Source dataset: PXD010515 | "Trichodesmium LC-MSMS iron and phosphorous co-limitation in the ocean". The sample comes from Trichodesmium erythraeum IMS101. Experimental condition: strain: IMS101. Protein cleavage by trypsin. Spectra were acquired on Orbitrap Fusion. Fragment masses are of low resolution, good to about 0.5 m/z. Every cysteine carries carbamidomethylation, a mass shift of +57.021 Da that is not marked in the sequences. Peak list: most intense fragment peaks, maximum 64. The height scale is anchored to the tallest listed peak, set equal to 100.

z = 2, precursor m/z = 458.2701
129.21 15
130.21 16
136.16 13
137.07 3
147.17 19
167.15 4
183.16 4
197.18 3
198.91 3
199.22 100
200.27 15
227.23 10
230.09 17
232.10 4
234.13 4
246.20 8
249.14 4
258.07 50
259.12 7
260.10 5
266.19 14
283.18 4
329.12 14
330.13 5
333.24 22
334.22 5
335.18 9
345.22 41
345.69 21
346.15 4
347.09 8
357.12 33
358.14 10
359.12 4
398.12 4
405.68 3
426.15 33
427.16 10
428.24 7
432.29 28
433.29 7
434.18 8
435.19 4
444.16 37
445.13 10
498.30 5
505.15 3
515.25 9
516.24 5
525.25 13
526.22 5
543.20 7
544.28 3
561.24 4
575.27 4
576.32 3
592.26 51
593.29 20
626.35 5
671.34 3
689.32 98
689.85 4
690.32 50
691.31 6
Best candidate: LIPCVSVK (confidence 99%)
Modified residues: only the fixed ones | Elemental formula: C41H74N10O11S | Backbone bonds with an ion: 6 of 7 | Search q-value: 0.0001 | Protein match: Glyceraldehyde-3-phosphate dehydrogenase (Tery_2881, Q110M1) | Precursor neutral mass: 914.526 Da | Residues whose order the peaks leave open: none
Ions assigned: y1-H2O = 129.21, y1 = 147.17, a2 = 199.22, b2 = 227.23, y2 = 246.20, y3 = 333.24, y6²⁺ = 345.22, y4 = 432.29, y4+i = 433.29, y5-NH3 = 575.27, y5 = 592.26, y5+i = 593.29, y6-H2O = 671.34, y6 = 689.32